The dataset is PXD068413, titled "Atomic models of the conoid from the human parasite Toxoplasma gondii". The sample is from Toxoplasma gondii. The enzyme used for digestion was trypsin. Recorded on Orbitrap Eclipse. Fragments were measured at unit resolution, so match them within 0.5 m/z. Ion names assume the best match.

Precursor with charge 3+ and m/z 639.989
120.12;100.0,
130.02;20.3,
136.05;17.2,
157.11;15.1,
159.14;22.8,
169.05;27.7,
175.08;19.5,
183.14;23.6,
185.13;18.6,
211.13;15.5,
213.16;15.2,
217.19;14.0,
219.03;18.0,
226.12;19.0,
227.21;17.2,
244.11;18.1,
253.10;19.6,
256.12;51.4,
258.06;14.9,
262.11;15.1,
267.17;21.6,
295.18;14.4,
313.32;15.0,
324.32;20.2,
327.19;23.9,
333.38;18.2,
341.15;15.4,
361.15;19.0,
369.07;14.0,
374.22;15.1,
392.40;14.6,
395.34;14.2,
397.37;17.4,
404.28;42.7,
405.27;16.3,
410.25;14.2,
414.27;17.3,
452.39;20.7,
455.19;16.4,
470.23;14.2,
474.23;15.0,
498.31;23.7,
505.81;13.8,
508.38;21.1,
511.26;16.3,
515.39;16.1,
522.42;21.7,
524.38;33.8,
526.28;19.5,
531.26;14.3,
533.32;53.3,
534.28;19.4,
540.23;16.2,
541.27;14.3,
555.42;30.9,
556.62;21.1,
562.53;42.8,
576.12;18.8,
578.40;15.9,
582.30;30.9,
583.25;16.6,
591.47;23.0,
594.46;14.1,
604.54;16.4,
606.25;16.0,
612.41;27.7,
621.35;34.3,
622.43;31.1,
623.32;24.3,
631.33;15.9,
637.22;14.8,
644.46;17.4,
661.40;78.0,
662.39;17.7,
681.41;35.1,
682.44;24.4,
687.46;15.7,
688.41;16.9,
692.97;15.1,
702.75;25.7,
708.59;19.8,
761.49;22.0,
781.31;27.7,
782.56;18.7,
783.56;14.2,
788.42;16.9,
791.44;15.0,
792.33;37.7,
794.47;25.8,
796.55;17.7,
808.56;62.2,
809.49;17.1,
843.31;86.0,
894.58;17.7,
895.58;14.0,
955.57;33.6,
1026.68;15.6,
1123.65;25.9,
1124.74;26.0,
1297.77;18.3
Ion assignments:
F immonium: 120.12
y1: 175.08
b3: 256.12
y2: 262.11
b4: 327.19
y3: 333.38
y4: 404.28
y4 iso1: 405.27
y5: 533.32
y5 iso1: 534.28
y10^2+: 562.53
b6: 621.35
y6: 661.40
y6 iso1: 662.39
y7-NH3: 791.44
y14^2+: 796.55
y7: 808.56
y7 iso1: 809.49
y8: 955.57
y10: 1123.65
y12: 1297.77
Best match: AAIAFFSSPAFFQEAASR 99%
Mods: none; Formula: C90H128N22O25; Matched intensity: 31%; Backbone bonds with an ion: 12 of 17; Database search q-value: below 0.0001; Taxon: Toxoplasma gondii; Precursor neutral mass: 1916.945 Da